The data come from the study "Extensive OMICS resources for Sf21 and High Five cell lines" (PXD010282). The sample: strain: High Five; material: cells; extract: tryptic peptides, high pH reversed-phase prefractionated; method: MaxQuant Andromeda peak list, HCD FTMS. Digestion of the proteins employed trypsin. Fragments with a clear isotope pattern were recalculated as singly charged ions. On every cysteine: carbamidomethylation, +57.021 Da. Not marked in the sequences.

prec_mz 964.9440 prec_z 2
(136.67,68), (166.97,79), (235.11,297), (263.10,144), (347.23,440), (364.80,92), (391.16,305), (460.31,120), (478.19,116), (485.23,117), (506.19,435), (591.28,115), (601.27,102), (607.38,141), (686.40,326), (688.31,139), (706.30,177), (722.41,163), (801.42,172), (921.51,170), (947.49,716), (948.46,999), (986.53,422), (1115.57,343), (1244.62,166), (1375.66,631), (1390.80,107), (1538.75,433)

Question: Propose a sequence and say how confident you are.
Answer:
- DFQYMEEGKDQGLNVR | 0.99

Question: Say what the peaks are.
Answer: 235.11: a2; 263.10: b2; 391.16: b3; 686.40: y6; 801.42: y7; 986.53: y9; 1115.57: y10; 1244.62: y11; 1375.66: y12; 1538.75: y13